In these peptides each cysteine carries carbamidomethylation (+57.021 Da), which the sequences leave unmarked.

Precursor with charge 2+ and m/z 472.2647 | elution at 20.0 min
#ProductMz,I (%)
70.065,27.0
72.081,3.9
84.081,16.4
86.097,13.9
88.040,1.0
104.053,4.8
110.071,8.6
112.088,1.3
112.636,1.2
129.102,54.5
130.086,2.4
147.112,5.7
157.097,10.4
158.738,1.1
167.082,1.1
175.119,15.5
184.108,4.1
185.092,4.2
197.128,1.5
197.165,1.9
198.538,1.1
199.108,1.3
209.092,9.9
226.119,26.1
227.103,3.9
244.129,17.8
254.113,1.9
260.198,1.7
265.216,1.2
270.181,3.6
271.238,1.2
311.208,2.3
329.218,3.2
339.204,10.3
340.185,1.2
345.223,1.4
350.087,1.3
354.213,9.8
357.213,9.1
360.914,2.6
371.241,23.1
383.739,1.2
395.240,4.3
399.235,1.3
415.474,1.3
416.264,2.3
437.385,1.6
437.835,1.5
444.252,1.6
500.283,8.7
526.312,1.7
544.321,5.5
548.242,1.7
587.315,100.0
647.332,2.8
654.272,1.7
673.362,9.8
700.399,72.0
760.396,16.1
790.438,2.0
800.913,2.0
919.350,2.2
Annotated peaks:
175.119: y1 +R
371.241: y3 +PV
500.283: y4 +E
587.315: y5 +S
700.399: y6 +I
244.129: b2 +DK
357.213: b3 +I
354.213: y3-NH3
226.119: b2-H2O
227.103: b2-NH3
339.204: b3-H2O
340.185: b3-NH3
88.040: a1
329.218: a3
197.128: internal-PV
70.065: P immonium
72.081: V immonium
84.081: K-NH3 immonium
86.097: L/I immonium
112.088: R-NH3 immonium
What it could be: {"DKISEPVR": 0.99}
Modified residues: none; Calculated mass: 942.5134 Da; Error: +1.5 ppm; Bonds covered: 5 of 7; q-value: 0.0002; Observed mass: 942.515 Da

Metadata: Species sampled: Schistosoma mansoni. Sample details: material: esophageal fragment; time: adult, 45 days after mouse infection. Digestion of the proteins employed trypsin.